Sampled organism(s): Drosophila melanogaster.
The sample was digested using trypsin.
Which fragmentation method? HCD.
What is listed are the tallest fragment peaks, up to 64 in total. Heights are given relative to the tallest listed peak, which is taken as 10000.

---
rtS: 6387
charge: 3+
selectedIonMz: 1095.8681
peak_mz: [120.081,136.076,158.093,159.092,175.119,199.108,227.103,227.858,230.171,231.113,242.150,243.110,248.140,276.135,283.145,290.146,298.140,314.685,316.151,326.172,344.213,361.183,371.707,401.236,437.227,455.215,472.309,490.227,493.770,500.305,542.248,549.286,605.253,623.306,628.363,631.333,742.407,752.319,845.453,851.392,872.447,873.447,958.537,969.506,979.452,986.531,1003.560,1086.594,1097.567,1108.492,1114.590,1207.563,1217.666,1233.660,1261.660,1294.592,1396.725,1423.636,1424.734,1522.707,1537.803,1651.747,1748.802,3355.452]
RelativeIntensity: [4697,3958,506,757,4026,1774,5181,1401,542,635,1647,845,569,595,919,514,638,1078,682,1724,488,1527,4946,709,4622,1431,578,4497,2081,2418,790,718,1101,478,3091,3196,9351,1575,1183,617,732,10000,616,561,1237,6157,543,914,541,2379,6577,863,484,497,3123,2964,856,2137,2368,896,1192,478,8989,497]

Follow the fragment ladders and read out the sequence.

A precursor at m/z 1095.8681 with charge 3+ means a neutral mass of 3284.582 Da.

Beginning at water plus a proton (19.018), read the y ions from the C-terminus:
y1 175.119: +156.101 = R
y2 290.146: +115.027 = D
y3 361.183: +71.037 = A
y4 490.227: +129.044 = E
y5 605.253: +115.026 = D
y6 752.319: +147.066 = F
y7 851.392: +99.073 = V
y8 979.452: +128.060 = Q
y9 1108.492: +129.040 = E
y10 1207.563: +99.071 = V
y11 1294.592: +87.029 = S
y12 1423.636: +129.044 = E
y13 1522.707: +99.071 = V
y14 1651.747: +129.040 = E
y15 1748.802: +97.055 = P
Difference between MH+ and the last y ion: 1536.79 = a gap, not read here

b series | from N-terminus | start H+ (1.007):
b1 344.213: +343.206 = N with the terminal +229.16
b2 401.236: +57.023 = G
b3 500.305: +99.069 = V
b4 628.363: +128.058 = Q
b5 742.407: +114.044 = N
b6 873.447: +131.040 = M
b7 986.531: +113.084 = L/I
b8 1114.590: +128.059 = Q
b9 1261.660: +147.070 = F
b10 1424.734: +163.074 = Y
b11 1537.803: +113.069 = L/I

Sequence matched: (+229.16)-NGVQNMLQFYIPEVESVEQVFDEADR (theoretical mass 3284.586 Da). Note that the steps do not separate L from I.

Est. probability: 0.99
Marked peaks:
imm F: 120.081
imm Y: 136.076
y1-NH3: 158.093
y1: 175.119
int PE-CO: 199.108
int PE: 227.103
intact tag: 230.171
int LQ: 242.150
int QN: 243.110
int QF-CO: 248.140
int QF: 276.135
y2: 290.146
int VES-H2O: 298.140
int VES: 316.151
int PEV: 326.172
b1: 344.213
y3: 361.183
b2: 401.236
int PEVE: 455.215
a3: 472.309
y4: 490.227
b3: 500.305
int PEVES: 542.248
y5: 605.253
b4: 628.363
b5: 742.407
y6: 752.319
a6: 845.453
y7: 851.392
b6: 873.447
a7: 958.537
b7-NH3: 969.506
y8: 979.452
b7: 986.531
a8: 1086.594
b8-NH3: 1097.567
y9: 1108.492
b8: 1114.590
y10: 1207.563
a9: 1233.660
b9: 1261.660
y11: 1294.592
a10: 1396.725
y12: 1423.636
b10: 1424.734
y13: 1522.707
b11: 1537.803
y14: 1651.747
y15: 1748.802